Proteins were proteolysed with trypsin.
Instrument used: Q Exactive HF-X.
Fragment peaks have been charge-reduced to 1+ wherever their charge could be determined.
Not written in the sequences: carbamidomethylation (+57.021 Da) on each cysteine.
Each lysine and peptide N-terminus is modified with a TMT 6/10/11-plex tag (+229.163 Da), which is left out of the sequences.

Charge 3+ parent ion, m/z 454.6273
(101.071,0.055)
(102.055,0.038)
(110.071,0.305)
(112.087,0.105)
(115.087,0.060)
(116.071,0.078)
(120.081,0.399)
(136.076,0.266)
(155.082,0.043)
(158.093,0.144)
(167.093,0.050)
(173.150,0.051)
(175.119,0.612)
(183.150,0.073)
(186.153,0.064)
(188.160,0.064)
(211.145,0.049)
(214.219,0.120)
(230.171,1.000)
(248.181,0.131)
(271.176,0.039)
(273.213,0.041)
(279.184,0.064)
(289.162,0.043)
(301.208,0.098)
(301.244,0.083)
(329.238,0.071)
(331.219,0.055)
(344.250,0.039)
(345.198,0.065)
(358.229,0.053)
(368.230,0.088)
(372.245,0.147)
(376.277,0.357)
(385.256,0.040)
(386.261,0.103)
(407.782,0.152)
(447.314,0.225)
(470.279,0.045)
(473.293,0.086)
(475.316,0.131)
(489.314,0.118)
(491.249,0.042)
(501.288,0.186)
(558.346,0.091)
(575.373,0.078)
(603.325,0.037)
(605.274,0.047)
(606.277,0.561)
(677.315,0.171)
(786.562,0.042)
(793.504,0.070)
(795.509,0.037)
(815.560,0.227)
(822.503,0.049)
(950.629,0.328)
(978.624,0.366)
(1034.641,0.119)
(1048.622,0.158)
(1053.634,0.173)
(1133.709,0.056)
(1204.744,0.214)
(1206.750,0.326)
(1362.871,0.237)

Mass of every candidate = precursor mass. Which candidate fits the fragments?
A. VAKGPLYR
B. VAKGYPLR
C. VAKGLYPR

The answer is VAKGYPLR, option B.

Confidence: 98%
Annotation: 175.119 y1 | 385.256 y3 | 329.238 b1 | 407.782 b4 2+ | 489.314 b5 2+ | 158.093 y1-NH3 | 271.176 y2-NH3 | 368.230 y3-NH3 | 473.293 y6-NH3 2+ | 301.244 a1 | 112.087 imm R-NH3 | 136.076 imm Y | 230.171 tag ion